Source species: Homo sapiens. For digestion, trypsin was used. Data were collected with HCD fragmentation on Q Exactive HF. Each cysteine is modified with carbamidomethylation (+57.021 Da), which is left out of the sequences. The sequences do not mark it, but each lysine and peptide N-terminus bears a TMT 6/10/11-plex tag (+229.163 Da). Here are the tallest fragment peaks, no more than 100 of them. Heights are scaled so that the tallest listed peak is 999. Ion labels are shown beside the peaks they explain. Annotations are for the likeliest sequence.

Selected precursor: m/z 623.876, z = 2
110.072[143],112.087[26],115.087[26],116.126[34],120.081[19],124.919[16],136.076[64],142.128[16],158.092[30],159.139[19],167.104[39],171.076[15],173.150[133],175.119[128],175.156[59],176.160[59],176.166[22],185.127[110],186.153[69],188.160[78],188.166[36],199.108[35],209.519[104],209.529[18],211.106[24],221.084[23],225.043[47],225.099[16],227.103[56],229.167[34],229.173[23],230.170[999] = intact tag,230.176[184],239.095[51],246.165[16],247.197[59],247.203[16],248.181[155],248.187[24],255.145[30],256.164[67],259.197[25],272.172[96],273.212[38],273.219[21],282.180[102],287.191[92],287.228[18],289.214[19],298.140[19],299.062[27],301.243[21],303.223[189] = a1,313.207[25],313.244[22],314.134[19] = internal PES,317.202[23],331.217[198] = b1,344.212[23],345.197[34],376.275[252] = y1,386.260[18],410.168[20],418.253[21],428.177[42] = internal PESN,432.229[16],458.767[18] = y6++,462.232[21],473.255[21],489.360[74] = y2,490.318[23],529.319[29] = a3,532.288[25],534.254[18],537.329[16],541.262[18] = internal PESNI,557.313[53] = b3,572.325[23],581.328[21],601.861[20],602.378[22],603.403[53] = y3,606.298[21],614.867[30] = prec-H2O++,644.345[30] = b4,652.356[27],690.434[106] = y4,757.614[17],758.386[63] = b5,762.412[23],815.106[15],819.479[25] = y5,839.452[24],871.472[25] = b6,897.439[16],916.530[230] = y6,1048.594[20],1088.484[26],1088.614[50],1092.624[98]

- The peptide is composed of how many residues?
  It has 7 residues.

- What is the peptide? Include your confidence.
  TPESNIK - very high

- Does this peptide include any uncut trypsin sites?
  The peptide contains none.

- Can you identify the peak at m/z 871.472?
  The peak at m/z 871.472 comes from b6, that is, the first 6 residues (TPESNI), charge 1+.

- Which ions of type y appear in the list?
  y1, y2, y3, y4, y5 and y6.

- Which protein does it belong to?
  Elongator complex protein 4 (ELP4, Q96EB1), residues 151 to 157.